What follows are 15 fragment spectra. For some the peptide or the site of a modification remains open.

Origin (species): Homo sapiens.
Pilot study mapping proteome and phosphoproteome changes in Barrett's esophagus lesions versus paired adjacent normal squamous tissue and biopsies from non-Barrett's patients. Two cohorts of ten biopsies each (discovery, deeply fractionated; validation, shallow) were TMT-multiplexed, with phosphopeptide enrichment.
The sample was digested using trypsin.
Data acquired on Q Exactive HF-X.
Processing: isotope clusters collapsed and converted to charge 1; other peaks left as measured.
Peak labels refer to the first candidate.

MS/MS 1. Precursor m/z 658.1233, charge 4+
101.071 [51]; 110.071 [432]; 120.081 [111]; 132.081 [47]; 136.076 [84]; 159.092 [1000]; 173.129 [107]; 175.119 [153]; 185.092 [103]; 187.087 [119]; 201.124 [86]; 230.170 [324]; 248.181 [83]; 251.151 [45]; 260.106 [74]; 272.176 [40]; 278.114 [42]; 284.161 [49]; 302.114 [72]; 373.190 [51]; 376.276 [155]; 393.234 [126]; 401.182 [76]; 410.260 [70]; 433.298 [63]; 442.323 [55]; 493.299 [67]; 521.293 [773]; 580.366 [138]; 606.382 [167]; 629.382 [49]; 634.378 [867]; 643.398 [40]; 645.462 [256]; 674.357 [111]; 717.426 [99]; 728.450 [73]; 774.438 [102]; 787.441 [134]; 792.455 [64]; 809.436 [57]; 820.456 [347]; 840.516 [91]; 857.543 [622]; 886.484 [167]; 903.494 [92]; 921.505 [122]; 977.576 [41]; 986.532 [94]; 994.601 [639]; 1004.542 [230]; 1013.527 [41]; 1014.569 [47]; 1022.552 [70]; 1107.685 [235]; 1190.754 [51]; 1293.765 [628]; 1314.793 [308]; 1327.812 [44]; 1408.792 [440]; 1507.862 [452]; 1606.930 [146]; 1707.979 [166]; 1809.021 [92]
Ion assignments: 159.092 = immonium W, 634.378 = b3, 521.293 = b2, 994.601 = y6, 1293.765 = y8, 857.543 = y5, 1507.862 = y10, 1408.792 = y9, 110.071 = immonium H, 820.456 = b4, 230.170 = whole tag, 645.462 = y3, 1107.685 = y7, 1004.542 = b6-H2O, 606.382 = a3, 1707.979 = y12, 175.119 = y1, 1606.930 = y11, 393.234 = b1, 921.505 = b5, 173.129 = internal-TV-CO, 903.494 = b5-H2O, 1809.021 = y13, 840.516 = y5-NH3, 201.124 = internal-TV, 136.076 = immonium Y, 401.182 = internal-VDW, 302.114 = internal-DW, 1022.552 = b6, 493.299 = a2, 101.071 = immonium Q, 251.151 = internal-IH, 977.576 = y6-NH3
Candidate: [TMT6plex]-YQIWTTVVDWIHPDLK[TMT6plex]R at M+1
Assignment confidence: near certain, 99%
Modified residues: a TMT 6/10/11-plex tag on the N-terminus and a TMT 6/10/11-plex tag on K16
Share of listed intensity explained: 77%

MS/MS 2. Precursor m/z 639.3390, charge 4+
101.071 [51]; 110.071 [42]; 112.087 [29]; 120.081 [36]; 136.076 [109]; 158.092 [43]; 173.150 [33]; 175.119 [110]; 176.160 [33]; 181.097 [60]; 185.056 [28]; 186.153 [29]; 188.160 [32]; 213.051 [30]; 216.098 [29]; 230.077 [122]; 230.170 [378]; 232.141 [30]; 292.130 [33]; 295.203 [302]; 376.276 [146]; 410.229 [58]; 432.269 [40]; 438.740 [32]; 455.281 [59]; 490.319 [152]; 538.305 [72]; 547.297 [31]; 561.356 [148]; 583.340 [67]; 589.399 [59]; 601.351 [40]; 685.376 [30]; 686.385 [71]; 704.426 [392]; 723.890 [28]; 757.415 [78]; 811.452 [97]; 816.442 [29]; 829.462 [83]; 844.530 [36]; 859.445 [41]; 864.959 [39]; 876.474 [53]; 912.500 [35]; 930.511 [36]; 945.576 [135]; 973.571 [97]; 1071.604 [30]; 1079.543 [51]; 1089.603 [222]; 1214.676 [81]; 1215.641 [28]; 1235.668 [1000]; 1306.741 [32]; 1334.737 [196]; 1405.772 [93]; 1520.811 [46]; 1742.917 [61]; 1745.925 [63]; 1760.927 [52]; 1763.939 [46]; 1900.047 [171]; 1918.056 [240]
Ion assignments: 1235.668 = b6, 230.170 = whole tag, 1334.737 = b7, 490.319 = y2, 561.356 = y3, 376.276 = y1, 945.576 = a4, 973.571 = b4, 1405.772 = b8, 101.071 = immonium Q, 120.081 = immonium F, 844.530 = b3, 1306.741 = a7
Candidate: [TMT6plex]-K[TMT6plex]QEEFDVANN[Deamidated]GSSQANK[TMT6plex]
Assignment confidence: toss-up, 60%
Other possibilities: [TMT6plex]-K[TMT6plex]QEEFDVAN[Deamidated]NGSSQANK[TMT6plex] [long shot, 35%]

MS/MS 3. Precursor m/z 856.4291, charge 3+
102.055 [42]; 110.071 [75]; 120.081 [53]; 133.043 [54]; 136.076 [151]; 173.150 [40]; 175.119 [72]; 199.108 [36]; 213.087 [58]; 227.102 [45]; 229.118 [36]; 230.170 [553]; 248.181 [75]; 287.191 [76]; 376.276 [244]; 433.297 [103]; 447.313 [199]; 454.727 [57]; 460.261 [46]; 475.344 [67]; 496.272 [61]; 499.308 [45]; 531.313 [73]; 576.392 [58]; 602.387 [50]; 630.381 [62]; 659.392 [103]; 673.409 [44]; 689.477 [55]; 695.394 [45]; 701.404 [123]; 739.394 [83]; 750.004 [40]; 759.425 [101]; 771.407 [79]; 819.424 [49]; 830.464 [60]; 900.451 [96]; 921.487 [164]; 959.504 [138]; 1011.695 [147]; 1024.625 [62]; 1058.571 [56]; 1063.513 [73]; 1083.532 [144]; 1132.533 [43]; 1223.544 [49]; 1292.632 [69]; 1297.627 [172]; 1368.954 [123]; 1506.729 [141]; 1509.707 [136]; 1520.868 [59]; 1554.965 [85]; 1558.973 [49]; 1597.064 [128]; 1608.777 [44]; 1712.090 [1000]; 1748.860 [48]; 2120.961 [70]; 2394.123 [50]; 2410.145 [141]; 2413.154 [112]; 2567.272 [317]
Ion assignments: 230.170 = whole tag, 2567.272 = precursor, 376.276 = y1, 447.313 = y2, 1297.627 = y9, 1506.729 = b12, 959.504 = b7, 1509.707 = y11, 659.392 = y4, 759.425 = b5, 287.191 = b1, 531.313 = b3, 2120.961 = b17, 630.381 = b4, 830.464 = b6, 1058.571 = b8, 133.043 = immonium C(cam), 120.081 = immonium F, 602.387 = a4, 819.424 = y5, 1748.860 = b14, 1608.777 = y12, 1132.533 = y18-NH3++, 102.055 = immonium E
Candidate: [TMT6plex]-GPFVEAEVPDVDLEC[Carbamidomethyl]PDAK[TMT6plex] with a sodium ion in place of a proton (+21.982 Da) (unlocalised)
Assignment confidence: very likely, 90%

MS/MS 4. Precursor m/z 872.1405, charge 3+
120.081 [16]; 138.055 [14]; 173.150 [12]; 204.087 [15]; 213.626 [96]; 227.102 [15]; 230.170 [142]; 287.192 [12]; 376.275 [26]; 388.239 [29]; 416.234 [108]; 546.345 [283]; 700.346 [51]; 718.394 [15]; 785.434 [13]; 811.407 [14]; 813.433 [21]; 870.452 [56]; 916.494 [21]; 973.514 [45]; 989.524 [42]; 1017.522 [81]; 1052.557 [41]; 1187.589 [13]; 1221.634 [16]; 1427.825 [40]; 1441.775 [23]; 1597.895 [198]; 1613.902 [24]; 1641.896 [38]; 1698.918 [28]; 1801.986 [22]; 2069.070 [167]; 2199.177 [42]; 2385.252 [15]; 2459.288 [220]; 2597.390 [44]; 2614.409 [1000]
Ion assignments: 2614.409 = precursor, 546.345 = y3, 1597.895 = y12, 2069.070 = b17, 230.170 = whole tag, 416.234 = b2, 1017.522 = b8, 870.452 = b7, 700.346 = b5, 973.514 = y8, 989.524 = a8, 2199.177 = y18, 1427.825 = y10, 1641.896 = b12, 388.239 = a2, 1698.918 = b13, 376.275 = y1, 1613.902 = a12, 1801.986 = y14, 916.494 = y7, 813.433 = b6, 120.081 = immonium F, 718.394 = y5, 785.434 = a6, 1187.589 = b10, 287.192 = b1
Candidate: [TMT6plex]-GEP[Oxidation]GNIGFP[Oxidation]GPK[TMT6plex]GPTGDP[Oxidation]GK[TMT6plex]
Assignment confidence: likely, 70%

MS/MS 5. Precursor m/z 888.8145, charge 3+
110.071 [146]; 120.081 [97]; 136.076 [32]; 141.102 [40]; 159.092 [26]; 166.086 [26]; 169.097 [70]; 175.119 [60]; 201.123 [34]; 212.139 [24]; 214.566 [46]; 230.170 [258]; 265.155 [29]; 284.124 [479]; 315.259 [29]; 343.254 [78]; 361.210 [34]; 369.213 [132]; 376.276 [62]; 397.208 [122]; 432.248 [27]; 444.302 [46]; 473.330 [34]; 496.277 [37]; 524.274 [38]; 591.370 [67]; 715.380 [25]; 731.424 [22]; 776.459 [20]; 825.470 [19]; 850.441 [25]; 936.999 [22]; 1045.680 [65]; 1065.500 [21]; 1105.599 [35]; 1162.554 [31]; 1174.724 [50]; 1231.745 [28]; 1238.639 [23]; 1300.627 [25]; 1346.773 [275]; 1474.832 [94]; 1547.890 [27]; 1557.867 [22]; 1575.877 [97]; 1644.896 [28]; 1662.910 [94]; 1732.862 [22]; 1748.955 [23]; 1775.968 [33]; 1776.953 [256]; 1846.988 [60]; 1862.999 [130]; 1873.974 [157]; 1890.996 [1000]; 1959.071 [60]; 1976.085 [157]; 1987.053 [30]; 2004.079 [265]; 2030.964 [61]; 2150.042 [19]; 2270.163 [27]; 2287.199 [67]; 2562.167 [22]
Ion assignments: 1890.996 = b13, 284.124 = internal-PAD, 1346.773 = b8, 2004.079 = b14, 230.170 = whole tag, 1776.953 = b12, 1976.085 = a14, 1873.974 = b13-NH3, 1862.999 = a13, 397.208 = internal-IPAD, 120.081 = immonium F, 1575.877 = b10, 1662.910 = b11, 1474.832 = b9, 343.254 = b1, 169.097 = internal-PA, 2287.199 = b17, 591.370 = b3, 1045.680 = b5, 1174.724 = b6, 444.302 = b2, 141.102 = internal-PA-CO, 496.277 = internal-PADIV, 1987.053 = b14-NH3, 265.155 = y2, 315.259 = a1, 1644.896 = b11-H2O, 1231.745 = b7, 2270.163 = b17-NH3, 1547.890 = a10, 166.086 = y1, 1748.955 = a12, 936.999 = b13-H2O++, 1557.867 = b10-H2O, 731.424 = internal-FPK[TMT6plex]E
Candidate: [TMT6plex]-ITFPK[TMT6plex]EGDQTSNNIPADIVF
Assignment confidence: near certain, 99%
Modified residues: a TMT 6/10/11-plex tag on the N-terminus and a TMT 6/10/11-plex tag on K5
Share of listed intensity explained: 78%

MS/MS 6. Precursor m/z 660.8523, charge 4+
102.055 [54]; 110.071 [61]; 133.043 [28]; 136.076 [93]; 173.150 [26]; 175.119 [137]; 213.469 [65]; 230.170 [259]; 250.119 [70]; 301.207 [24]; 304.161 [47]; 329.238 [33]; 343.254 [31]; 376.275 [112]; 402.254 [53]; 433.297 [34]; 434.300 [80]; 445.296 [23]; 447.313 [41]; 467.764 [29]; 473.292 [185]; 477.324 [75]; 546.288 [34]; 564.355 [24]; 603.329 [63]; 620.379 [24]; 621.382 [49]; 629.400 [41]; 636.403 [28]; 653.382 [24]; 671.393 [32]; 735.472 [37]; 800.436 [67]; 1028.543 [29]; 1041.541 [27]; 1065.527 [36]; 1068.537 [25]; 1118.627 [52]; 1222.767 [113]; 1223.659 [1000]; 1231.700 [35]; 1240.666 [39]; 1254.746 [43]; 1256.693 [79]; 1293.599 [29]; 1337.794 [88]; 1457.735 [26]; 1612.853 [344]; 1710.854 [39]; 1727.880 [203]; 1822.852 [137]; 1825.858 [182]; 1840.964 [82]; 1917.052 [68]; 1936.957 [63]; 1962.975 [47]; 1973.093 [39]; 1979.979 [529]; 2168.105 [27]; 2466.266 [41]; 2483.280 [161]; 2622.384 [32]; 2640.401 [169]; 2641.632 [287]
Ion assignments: 1612.853 = y9, 230.170 = whole tag, 1727.880 = y10, 473.292 = b3, 2640.401 = precursor, 175.119 = y1, 1222.767 = y6, 1337.794 = y7, 1840.964 = y11, 800.436 = b6, 102.055 = immonium E, 402.254 = b2, 304.161 = y2, 2466.266 = b16, 1710.854 = y10-NH3, 671.393 = b5, 1028.543 = b8, 133.043 = immonium C(cam), 2168.105 = y14, 653.382 = b5-H2O, 301.207 = b1, 445.296 = a3
Candidate: [TMT6plex]-ATAPTELN[Deamidated]C[Carbamidomethyl]DDFK[TMT6plex]K[TMT6plex]GER
Assignment confidence: near certain, 99%
Modified residues: a TMT 6/10/11-plex tag on the N-terminus, deamidation on N8, carbamidomethylation on C9, a TMT 6/10/11-plex tag on K13 and a TMT 6/10/11-plex tag on K14
Share of listed intensity explained: 34%

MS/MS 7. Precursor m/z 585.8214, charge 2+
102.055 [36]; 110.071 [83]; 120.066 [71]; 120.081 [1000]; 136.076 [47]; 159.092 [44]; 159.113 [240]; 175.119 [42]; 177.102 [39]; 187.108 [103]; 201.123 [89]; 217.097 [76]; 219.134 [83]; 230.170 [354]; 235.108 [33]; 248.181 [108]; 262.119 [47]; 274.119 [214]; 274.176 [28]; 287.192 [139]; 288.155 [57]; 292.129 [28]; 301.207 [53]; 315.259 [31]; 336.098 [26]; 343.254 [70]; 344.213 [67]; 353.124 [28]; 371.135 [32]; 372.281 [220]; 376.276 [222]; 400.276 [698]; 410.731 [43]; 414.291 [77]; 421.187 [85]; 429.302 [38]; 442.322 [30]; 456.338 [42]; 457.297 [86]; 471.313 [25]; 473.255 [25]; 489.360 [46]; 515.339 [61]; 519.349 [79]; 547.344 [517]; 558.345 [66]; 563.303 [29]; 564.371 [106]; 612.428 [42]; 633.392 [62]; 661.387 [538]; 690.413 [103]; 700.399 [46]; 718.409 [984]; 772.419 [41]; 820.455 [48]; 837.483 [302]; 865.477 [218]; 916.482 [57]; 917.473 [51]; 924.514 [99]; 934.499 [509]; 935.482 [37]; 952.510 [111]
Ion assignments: 120.081 = immonium F, 718.409 = b5, 400.276 = b2, 661.387 = b4, 547.344 = b3, 934.499 = b7-H2O, 230.170 = whole tag, 837.483 = a6, 159.113 = internal-SV-CO, 372.281 = a2, 865.477 = b6, 274.119 = internal-GFS-H2O, 287.192 = b1, 952.510 = b7, 690.413 = a5, 187.108 = internal-SV, 924.514 = a7, 201.123 = y2-H2O, 219.134 = y2, 519.349 = a3, 217.097 = internal-FS-H2O, 120.066 = y1, 633.392 = a4, 288.155 = y3-H2O, 262.119 = internal-FN, 700.399 = b5-H2O, 935.482 = b7-NH3, 102.055 = y1-H2O, 235.108 = internal-FS, 292.129 = internal-GFS
Candidate: [TMT6plex]-GIFNGFSVT
Assignment confidence: near certain, 99%
Modified residues: a TMT 6/10/11-plex tag on the N-terminus
Share of listed intensity explained: 79%

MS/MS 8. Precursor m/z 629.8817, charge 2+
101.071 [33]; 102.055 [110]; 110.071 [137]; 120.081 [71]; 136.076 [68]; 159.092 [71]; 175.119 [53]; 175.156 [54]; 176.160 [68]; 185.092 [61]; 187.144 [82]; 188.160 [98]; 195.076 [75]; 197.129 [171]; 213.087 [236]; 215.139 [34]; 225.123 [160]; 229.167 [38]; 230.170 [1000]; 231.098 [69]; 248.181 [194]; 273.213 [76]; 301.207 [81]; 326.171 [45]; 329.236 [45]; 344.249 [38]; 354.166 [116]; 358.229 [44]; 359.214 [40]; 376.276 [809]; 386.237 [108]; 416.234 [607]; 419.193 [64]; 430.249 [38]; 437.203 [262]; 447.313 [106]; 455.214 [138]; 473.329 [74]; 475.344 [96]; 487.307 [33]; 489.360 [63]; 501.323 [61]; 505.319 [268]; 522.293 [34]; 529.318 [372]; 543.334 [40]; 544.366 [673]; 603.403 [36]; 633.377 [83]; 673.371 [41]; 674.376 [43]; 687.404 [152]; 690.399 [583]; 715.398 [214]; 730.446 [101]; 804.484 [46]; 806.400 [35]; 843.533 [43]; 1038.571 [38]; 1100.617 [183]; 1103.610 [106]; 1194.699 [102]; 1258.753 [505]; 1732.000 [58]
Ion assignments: 230.170 = whole tag, 376.276 = y1, 544.366 = y3, 416.234 = b2, 1258.753 = precursor, 529.318 = b3, 715.398 = b4, 687.404 = a4, 447.313 = y2, 730.446 = y4, 301.207 = b1, 273.213 = a1, 159.092 = immonium W, 501.323 = a3, 843.533 = y5
Candidate: [TMT6plex]-ADLWPAK[TMT6plex]
Assignment confidence: near certain, 99%
Modified residues: a TMT 6/10/11-plex tag on the N-terminus and a TMT 6/10/11-plex tag on K7
Share of listed intensity explained: 51%

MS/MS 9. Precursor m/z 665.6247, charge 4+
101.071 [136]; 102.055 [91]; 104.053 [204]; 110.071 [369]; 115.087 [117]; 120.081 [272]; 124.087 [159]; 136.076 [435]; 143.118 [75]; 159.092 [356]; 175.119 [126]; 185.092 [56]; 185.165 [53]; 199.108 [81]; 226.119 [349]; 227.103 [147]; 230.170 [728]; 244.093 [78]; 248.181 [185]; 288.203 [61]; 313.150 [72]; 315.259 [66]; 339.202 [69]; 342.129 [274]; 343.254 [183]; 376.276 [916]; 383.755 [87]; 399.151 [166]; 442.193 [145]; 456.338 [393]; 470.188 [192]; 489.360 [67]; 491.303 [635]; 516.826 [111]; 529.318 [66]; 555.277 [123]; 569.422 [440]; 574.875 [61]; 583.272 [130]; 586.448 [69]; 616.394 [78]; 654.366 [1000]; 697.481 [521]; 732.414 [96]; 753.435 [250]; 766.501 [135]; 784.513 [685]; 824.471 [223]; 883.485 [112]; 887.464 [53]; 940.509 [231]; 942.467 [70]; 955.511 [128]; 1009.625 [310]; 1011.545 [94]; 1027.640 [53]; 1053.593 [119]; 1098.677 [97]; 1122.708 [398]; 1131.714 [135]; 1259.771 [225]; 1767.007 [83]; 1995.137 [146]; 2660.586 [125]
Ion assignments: 654.366 = y3, 376.276 = y1, 230.170 = whole tag, 784.513 = b5, 491.303 = y2, 697.481 = b4, 569.422 = b3, 136.076 = immonium Y, 1122.708 = b8, 456.338 = b2, 226.119 = internal-PQ, 1009.625 = b7, 342.129 = internal-PED, 753.435 = y4, 824.471 = y5, 104.053 = immonium M, 470.188 = internal-PEDGA, 343.254 = b1, 399.151 = internal-PEDG, 227.103 = internal-PE, 101.071 = immonium Q, 766.501 = b5-H2O, 583.272 = internal-PEDGAL, 955.511 = y6, 102.055 = immonium E, 199.108 = internal-PE-CO, 244.093 = internal-DGA, 313.150 = internal-QSP, 339.202 = internal-PQL, 315.259 = a1, 185.092 = internal-SP
Candidate: [TMT6plex]-ILLQSPQLPEDGALMAVYDK[TMT6plex]
Assignment confidence: near certain, 99%
Modified residues: a TMT 6/10/11-plex tag on the N-terminus and a TMT 6/10/11-plex tag on K20
Share of listed intensity explained: 69%

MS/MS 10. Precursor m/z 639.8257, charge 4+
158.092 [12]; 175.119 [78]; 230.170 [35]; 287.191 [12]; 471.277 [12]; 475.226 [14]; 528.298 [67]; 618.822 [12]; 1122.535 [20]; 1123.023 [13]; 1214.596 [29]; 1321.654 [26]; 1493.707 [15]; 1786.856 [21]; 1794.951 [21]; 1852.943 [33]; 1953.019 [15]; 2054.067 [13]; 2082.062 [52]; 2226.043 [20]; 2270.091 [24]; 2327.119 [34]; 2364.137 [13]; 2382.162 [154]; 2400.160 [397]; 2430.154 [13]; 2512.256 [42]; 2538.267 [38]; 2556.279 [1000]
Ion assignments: none made
Candidate: unassigned

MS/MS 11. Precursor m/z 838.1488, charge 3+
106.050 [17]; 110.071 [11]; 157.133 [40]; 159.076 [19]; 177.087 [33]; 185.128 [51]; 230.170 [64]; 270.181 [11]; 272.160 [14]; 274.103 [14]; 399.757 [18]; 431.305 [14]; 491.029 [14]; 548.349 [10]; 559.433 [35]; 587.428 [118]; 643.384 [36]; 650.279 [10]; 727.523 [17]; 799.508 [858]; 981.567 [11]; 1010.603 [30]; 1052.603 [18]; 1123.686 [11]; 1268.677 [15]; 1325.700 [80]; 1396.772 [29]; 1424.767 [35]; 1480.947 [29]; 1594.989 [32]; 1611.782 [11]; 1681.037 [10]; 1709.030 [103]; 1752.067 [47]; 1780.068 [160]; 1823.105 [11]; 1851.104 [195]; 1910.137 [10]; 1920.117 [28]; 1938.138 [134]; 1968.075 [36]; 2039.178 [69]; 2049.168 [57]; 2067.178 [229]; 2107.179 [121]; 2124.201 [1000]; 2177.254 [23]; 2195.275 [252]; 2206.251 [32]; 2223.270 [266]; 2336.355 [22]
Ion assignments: 2124.201 = b14, 799.508 = b3, 2223.270 = b15, 2195.275 = a15, 2067.178 = b13, 1851.104 = b11, 1780.068 = b10, 1938.138 = b12, 2107.179 = b14-NH3, 587.428 = b1, 1709.030 = b9, 2039.178 = a13, 230.170 = whole tag, 2049.168 = b13-H2O, 185.128 = internal-LA, 1752.067 = a10, 157.133 = internal-LA-CO, 559.433 = a1, 177.087 = y2, 1594.989 = b8, 2206.251 = b15-NH3, 1010.603 = b5, 1480.947 = b7, 1920.117 = b12-H2O, 2336.355 = b16, 159.076 = y2-H2O, 106.050 = y1, 274.103 = internal-SEG, 272.160 = y3-H2O, 1123.686 = b6, 270.181 = internal-GVL, 1823.105 = a11, 1681.037 = a9, 1910.137 = a12
Candidate: [TMT6plex]-K[TMT6plex]PDPNIK[TMT6plex]NNAASEGVLAS
Assignment confidence: near certain, 99%
Modified residues: a TMT 6/10/11-plex tag on the N-terminus, a TMT 6/10/11-plex tag on K1 and a TMT 6/10/11-plex tag on K7
Share of listed intensity explained: 91%

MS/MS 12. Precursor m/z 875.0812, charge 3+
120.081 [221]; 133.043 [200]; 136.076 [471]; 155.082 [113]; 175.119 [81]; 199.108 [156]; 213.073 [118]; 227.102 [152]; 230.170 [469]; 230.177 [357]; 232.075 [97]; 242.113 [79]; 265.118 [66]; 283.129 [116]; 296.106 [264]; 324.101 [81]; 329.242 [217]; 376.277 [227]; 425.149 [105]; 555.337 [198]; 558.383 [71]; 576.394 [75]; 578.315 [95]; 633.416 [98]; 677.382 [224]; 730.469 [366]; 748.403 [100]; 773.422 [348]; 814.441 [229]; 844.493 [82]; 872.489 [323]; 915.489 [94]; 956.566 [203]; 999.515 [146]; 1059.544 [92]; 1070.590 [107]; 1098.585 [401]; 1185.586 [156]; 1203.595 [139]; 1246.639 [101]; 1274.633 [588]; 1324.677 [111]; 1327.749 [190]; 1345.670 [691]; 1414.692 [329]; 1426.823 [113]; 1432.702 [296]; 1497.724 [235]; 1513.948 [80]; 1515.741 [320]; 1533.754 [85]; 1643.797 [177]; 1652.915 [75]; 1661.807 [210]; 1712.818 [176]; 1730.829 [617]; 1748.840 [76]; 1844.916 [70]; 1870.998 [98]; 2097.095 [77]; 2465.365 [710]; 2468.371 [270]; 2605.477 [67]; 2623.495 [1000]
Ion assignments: 1345.670 = b12, 1730.829 = b16-H2O, 1274.633 = b11, 136.076 = immonium Y, 230.170 = whole tag, 1414.692 = b13-H2O, 1515.741 = b14-H2O, 1432.702 = b13, 814.441 = b5, 677.382 = b4, 120.081 = immonium F, 1661.807 = b15, 133.043 = immonium C(cam), 1643.797 = b15-H2O, 1185.586 = b10-H2O, 1203.595 = b10, 283.129 = y2, 425.149 = y3-H2O, 1246.639 = a11, 578.315 = b3, 915.489 = b6, 1059.544 = b8, 1533.754 = b14, 1748.840 = b16, 265.118 = y2-H2O
Candidate: [TMT6plex]-GQYVHTGSSGAASTQSLFTAC[Carbamidomethyl]YT
Assignment confidence: near certain, 99%
Modified residues: a TMT 6/10/11-plex tag on the N-terminus and carbamidomethylation on C21
Share of listed intensity explained: 44%

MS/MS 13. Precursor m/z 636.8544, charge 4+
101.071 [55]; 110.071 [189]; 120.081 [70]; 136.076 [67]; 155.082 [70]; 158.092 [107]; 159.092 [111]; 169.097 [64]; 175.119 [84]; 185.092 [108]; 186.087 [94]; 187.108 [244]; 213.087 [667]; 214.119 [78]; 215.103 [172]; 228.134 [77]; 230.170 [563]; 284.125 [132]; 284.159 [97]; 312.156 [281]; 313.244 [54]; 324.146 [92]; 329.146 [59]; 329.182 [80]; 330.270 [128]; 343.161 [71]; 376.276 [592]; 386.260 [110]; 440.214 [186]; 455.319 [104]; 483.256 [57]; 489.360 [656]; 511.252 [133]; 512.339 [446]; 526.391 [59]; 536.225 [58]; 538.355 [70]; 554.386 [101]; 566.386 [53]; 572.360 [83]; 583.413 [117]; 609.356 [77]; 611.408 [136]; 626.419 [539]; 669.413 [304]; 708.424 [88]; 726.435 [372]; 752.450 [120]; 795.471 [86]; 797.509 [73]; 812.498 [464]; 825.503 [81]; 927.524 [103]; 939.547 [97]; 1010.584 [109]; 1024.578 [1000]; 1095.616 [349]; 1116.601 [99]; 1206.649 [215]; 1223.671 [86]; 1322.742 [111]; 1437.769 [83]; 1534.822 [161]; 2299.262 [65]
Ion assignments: 1024.578 = y6, 213.087 = internal-PD, 489.360 = y2, 376.276 = y1, 230.170 = whole tag, 626.419 = y3, 812.498 = y4, 512.339 = b3, 726.435 = b5, 1095.616 = y7, 669.413 = internal-PK[TMT6plex]VD, 312.156 = internal-PDV, 187.108 = internal-VD-CO, 1206.649 = y8-NH3, 110.071 = immonium H, 440.214 = internal-PDVQ, 215.103 = internal-VD, 1534.822 = y11, 611.408 = b4, 511.252 = internal-PDVQA, 284.125 = internal-APD, 583.413 = a4, 159.092 = immonium W, 1322.742 = y9, 1010.584 = b8, 185.092 = internal-PD-CO, 158.092 = internal-NA-CO, 455.319 = internal-PK[TMT6plex], 927.524 = y5, 554.386 = internal-PK[TMT6plex]V, 939.547 = b7, 186.087 = internal-NA, 324.146 = internal-WH, 708.424 = b5-H2O, 795.471 = y4-NH3, 1223.671 = y8, 572.360 = internal-K[TMT6plex]VD, 1437.769 = y10, 825.503 = b6, 214.119 = internal-VN, 228.134 = internal-VQ, 797.509 = a6, 343.161 = internal-DVQ, 155.082 = b2, 169.097 = internal-AP, 329.146 = internal-DVN, 536.225 = internal-PDWH, 101.071 = immonium Q
Candidate: GPK[TMT6plex]VDVNAPDVQAPDWHLK[TMT6plex]
Assignment confidence: near certain, 99%
Modified residues: a TMT 6/10/11-plex tag on K3 and a TMT 6/10/11-plex tag on K19
Share of listed intensity explained: 89%

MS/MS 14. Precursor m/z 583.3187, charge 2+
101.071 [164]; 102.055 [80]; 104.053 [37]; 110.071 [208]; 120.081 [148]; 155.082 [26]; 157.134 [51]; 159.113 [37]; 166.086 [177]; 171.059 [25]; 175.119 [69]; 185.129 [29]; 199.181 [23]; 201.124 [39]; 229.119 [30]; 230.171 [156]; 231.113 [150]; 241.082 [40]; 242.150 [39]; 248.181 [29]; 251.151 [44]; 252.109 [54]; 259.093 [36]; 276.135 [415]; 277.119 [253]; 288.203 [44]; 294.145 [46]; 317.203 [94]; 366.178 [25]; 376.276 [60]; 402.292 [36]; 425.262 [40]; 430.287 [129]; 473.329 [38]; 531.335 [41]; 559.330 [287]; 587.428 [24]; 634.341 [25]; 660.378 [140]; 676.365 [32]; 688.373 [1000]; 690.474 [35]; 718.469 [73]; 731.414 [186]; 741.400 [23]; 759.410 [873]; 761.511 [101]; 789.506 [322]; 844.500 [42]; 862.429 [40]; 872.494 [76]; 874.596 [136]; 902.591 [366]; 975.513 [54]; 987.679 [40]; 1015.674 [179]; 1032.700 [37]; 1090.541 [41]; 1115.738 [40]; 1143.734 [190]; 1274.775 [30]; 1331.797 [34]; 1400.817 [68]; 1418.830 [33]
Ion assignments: 688.373 = b4, 759.410 = b5, 276.135 = y2-H2O, 559.330 = b3, 277.119 = y2-NH3, 731.414 = a5, 166.086 = y1, 101.071 = immonium Q, 230.171 = whole tag, 120.081 = immonium F, 660.378 = a4, 430.287 = b2, 317.203 = b1, 102.055 = immonium E, 872.494 = b6, 157.134 = internal-AI-CO, 294.145 = y2, 844.500 = a6, 531.335 = a3, 241.082 = internal-EE-H2O, 242.150 = internal-IQ, 259.093 = internal-EE, 402.292 = a2, 185.129 = internal-AI, 741.400 = b5-H2O
Candidate: [TMT6plex]-SLEEAIQF
Assignment confidence: near certain, 99%
Modified residues: a TMT 6/10/11-plex tag on the N-terminus
Share of listed intensity explained: 61%

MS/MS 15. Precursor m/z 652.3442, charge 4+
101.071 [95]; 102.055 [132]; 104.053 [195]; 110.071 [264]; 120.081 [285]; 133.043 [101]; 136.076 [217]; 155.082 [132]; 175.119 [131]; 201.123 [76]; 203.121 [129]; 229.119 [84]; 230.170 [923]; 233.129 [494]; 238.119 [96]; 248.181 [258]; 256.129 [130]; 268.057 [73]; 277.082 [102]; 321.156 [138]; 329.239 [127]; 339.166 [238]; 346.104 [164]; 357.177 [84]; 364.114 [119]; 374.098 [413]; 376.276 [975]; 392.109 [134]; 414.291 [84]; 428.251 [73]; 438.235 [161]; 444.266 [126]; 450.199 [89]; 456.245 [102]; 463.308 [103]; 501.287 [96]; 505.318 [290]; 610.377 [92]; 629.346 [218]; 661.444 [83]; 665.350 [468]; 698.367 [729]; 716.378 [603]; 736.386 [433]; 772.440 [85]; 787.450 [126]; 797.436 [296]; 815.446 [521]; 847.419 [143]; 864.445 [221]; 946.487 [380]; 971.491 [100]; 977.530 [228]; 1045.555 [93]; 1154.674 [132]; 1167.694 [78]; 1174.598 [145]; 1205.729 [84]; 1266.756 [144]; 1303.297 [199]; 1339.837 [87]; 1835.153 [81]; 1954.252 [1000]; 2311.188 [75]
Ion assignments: 376.276 = y1, 230.170 = whole tag, 698.367 = b5-H2O, 716.378 = b5, 815.446 = b6, 665.350 = y3, 736.386 = y4, 946.487 = b7, 797.436 = b6-H2O, 505.318 = y2, 977.530 = y6, 864.445 = y5, 629.346 = b4, 104.053 = immonium M, 1174.598 = b9, 847.419 = y5-NH3, 155.082 = internal-PG, 102.055 = immonium E, 256.129 = internal-PGT, 329.239 = b1, 787.450 = a6, 444.266 = b2, 456.245 = internal-PGTTV, 133.043 = immonium C(cam), 238.119 = internal-PGT-H2O, 501.287 = b3, 101.071 = immonium Q, 1045.555 = b8, 229.119 = internal-VE, 357.177 = internal-PGTT, 201.123 = internal-TV
Candidate: [TMT6plex]-VDGQSVMVEPGTTVLQAC[Carbamidomethyl]EK[TMT6plex]
Assignment confidence: near certain, 99%
Modified residues: a TMT 6/10/11-plex tag on the N-terminus, carbamidomethylation on C18 and a TMT 6/10/11-plex tag on K20
Share of listed intensity explained: 59%